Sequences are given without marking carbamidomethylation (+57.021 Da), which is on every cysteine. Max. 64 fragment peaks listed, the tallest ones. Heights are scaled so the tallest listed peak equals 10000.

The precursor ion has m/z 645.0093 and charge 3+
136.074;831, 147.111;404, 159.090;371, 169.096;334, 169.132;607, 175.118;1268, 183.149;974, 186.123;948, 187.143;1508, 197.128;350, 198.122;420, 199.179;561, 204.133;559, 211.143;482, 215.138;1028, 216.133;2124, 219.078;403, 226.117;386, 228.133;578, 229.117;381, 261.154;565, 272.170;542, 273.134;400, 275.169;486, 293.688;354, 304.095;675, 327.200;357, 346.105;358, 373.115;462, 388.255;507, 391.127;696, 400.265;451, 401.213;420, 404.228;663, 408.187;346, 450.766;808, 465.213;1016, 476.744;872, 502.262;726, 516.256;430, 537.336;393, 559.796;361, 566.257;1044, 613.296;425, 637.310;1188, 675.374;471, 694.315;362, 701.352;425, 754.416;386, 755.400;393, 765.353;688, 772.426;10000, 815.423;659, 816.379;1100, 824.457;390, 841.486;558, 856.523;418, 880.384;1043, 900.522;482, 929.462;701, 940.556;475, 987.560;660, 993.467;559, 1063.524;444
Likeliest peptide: FKQPILNVLDAQTGM(+15.99)NK (confidence 99%)
PTMs: oxidation on M15 | Chemical formula: C85H141N23O26S | Calculated mass: 1932.0139 Da | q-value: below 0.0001 | Protein: Putative monohem cytochrome c (NITMOv2_3641, A0A0K2GGE8) | Location: 123-139 | Observed mass: 1932.006 Da | Order not fixed by the main ion series: F1-Q3, P4-N7
Explained peaks:
147.111: y(1)
261.154: y(2)
408.187: y(3)
465.213: y(4)
566.257: y(5)
694.315: y(6)
765.353: y(7)
880.384: y(8)
993.467: y(9)
404.228: b(3)
841.486: b(7)
940.556: b(8)
401.213: y(4)-CH4SO
502.262: y(5)-CH4SO
701.352: y(7)-CH4SO
816.379: y(8)-CH4SO
929.462: y(9)-CH4SO
824.457: b(7)-NH3
675.374: b(12)-H2O++
754.416: b(14)-H2O++

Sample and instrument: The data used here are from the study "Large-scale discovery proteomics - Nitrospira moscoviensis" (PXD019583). The analysed material came from Nitrospira moscoviensis. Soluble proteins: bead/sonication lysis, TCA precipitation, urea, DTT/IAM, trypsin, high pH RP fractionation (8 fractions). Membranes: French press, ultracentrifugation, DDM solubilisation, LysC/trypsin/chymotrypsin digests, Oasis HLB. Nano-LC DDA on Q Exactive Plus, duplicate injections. Conditions of this sample: run type: fraction series; strain: M-1; genome: NZ_CP011801.1; material: cells; medium: NOB mineral salts medium with nitrite; setting: membrane bioreactor, steady state; extract: soluble protein fraction, high pH reversed-phase fractionated; fraction: high pH fraction 6. Enzyme: trypsin.